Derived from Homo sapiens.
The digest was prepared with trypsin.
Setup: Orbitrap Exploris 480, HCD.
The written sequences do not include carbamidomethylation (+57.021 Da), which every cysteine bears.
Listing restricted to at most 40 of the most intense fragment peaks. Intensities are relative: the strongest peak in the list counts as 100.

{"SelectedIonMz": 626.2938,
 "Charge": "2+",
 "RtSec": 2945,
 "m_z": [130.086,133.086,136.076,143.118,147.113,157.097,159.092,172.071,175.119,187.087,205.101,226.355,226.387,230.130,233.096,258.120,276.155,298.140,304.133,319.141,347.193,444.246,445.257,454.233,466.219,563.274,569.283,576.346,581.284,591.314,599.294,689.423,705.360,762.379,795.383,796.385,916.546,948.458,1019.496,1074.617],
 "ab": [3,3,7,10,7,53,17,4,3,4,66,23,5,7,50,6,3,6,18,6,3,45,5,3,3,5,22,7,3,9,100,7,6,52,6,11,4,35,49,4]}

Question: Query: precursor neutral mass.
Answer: 1250.573 Da, found by subtracting 1.00728 from the m/z and multiplying the difference by 2.

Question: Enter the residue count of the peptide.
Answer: Its length is 11 residues.

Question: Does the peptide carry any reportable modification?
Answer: None.

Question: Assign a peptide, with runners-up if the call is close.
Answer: TMAWGNFPAEK
Reliability: near certain

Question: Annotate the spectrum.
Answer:
- 147.113: y1
- 276.155: y2
- 347.193: y3
- 444.246: y4
- 591.314: y5
- 705.360: y6
- 762.379: y7
- 948.458: y8
- 1019.496: y9
- 233.096: b2
- 304.133: b3
- 130.086: y1-NH3
- 466.219: y8-NH3(2+)
- 205.101: a2
- 172.071: int(GN)
- 298.140: int(PAE)
- 319.141: int(GNF)
- 159.092: W immonium

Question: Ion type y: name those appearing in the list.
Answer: y1, y2, y3, y4, y5, y6, y7, y8 and y9.

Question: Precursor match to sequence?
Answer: The m/z should be 626.2950 in theory, so the error is -1.9 ppm.